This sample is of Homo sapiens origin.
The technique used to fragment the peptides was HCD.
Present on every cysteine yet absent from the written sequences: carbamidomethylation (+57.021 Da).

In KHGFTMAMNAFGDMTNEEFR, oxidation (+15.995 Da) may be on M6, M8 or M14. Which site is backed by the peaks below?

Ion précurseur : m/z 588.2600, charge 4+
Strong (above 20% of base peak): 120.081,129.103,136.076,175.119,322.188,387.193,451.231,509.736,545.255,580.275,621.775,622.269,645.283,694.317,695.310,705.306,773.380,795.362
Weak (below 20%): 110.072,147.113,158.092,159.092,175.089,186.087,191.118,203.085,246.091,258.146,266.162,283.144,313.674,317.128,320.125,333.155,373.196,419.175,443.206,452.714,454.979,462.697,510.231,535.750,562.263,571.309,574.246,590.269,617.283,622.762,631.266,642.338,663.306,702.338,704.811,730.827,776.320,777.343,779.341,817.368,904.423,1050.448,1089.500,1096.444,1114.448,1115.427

M14 fits b9^2+ at 509.736, b10^2+ at 545.255 and b13^2+ at 704.811; the alternative, M8, fails to. The modification must be on M14, not on M6, to fit b7^2+ at 387.193, b9^2+ at 509.736 and b7 at 773.380. The location is M14: KHGFTMAMNAFGDM(ox)TNEEFR.

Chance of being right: 90%
Assignments: 175.119 y1, 322.188 y2, 451.231 y3, 580.275 y4, 694.317 y5, 795.362 y6, 1114.448 y9, 631.266 y10^2+, 266.162 b2, 702.338 b6, 773.380 b7, 387.193 b7^2+, 904.423 b8, 452.714 b8^2+, 509.736 b9^2+, 1089.500 b10, 545.255 b10^2+, 704.811 b13^2+, 158.092 y1-NH3, 562.263 y4-H2O, 462.697 y7-H2O^2+, 1050.448 y9-CH4SO, 1096.444 y9-H2O, 175.089 internal-MA-CO, 186.087 internal-NA, 203.085 internal-MA, 246.091 internal-MN, 317.128 internal-AMN, 320.125 internal-FGD, 333.155 internal-NAF, 443.206 internal-HGFT, 110.072 imm H, 120.081 imm F, 705.306 b13^2+ M+1